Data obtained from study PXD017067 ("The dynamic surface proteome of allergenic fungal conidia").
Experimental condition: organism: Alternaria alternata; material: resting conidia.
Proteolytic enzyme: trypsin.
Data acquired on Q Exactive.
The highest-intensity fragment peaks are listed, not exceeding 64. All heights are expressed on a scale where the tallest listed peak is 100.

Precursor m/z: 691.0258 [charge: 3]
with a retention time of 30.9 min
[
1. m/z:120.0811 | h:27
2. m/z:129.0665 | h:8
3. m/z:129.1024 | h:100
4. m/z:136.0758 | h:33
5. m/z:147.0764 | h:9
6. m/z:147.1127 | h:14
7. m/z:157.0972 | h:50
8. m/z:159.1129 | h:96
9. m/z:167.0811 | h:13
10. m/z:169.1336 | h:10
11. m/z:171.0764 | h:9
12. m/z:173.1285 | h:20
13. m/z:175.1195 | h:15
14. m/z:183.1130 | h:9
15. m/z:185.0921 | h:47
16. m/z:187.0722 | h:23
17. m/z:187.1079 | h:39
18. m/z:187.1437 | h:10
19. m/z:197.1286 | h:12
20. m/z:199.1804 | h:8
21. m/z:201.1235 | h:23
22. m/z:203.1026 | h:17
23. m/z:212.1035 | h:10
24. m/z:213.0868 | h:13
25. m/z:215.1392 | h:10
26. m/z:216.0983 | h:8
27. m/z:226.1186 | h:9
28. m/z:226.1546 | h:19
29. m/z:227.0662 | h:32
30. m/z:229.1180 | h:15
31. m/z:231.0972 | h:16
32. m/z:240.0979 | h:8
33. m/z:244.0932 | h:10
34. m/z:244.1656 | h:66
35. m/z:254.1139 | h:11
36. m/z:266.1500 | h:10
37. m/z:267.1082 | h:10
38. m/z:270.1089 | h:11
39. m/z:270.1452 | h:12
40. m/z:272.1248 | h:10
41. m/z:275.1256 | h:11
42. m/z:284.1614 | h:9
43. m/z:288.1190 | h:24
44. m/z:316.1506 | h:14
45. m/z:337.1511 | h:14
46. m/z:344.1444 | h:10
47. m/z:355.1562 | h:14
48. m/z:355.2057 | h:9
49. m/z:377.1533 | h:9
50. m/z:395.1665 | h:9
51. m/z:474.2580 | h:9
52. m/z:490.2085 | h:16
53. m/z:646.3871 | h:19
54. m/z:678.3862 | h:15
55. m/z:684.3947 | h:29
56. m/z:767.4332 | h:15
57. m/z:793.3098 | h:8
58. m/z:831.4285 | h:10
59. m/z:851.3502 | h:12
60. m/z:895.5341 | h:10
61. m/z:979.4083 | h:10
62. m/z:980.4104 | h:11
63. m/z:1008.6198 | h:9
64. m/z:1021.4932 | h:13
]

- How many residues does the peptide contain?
  It has 19 residues.

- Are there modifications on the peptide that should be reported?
  Yes. What should be reported: oxidation on M13.

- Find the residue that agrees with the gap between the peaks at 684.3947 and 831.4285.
  The residue mass of methionine (M) with oxidation is 147.0354, which matches the gap of 147.0338.

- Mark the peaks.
  147.1127  y1
244.1656  y2
187.1079  y3++
474.2580  y4
684.3947  y6
831.4285  y7
678.3862  y12++
185.0921  b2
272.1248  b3
129.1024  y1-H2O
226.1546  y2-H2O
229.1180  y4-NH3++
767.4332  y7-CH4SO
646.3871  y12-CH4SO++
167.0811  b2-H2O
254.1139  b3-H2O
157.0972  a2
266.1500  int PSV-H2O
284.1614  int PSV
344.1444  int VED

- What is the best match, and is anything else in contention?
  SPSTVEDPSVLKM[+15.9949]PLTEPK, probability 99%

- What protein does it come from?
  DUF6699 domain-containing protein (AA0117_g6420, A0A4Q4NFR3, Alternaria alternata), residues 66 to 84; number of other genes with the same peptide: 1.